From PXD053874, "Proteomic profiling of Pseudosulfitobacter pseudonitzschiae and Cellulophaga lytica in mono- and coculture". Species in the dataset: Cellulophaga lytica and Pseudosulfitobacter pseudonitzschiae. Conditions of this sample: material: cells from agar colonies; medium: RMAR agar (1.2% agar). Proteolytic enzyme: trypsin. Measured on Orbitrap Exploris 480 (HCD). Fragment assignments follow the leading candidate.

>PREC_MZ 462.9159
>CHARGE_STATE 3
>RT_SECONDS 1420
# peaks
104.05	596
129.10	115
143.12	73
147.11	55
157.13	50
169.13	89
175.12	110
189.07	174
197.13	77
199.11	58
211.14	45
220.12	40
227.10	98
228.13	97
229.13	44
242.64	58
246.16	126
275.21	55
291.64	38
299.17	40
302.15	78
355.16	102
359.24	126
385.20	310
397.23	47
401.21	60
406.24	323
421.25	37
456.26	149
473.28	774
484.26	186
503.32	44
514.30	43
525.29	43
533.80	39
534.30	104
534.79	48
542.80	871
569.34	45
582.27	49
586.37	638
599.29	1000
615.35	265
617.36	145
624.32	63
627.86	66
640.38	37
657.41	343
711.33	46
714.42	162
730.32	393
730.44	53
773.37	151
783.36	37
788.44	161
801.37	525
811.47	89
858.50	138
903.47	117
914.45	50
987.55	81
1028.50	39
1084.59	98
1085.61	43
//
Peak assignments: immonium M (104.05); y1 (175.12); internal LN (228.13); y2-NH3 (229.13); b4^2 (242.64); y2 (246.16); b5-NH3^2 (291.64); internal ALN (299.17); y3 (359.24); b3 (385.20); y4-NH3 (456.26); y4 (473.28); b4 (484.26); y5-NH3 (569.34); b5-NH3 (582.27); y5 (586.37); b5 (599.29); y6-NH3 (640.38); y6 (657.41); b6 (730.32); a7 (773.37); b7-H2O (783.36); y7 (788.44); b7 (801.37); y8 (903.47); b8 (914.45); b9 (1028.50)
Candidate: RNNVDMALNIAR [0.99]
Precursor error: +4.4 ppm; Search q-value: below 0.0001; Organism: Cellulophaga lytica; Order not shown by the fragments: R1-N3
Looks chimeric with: MGLPEQLNEVKK (3+, m/z 462.59): y1 (147.11); b2 (189.07); y2 (275.21); b3 (302.15); y4 (503.32); y5 (617.36); y7 (858.50); y8 (987.55)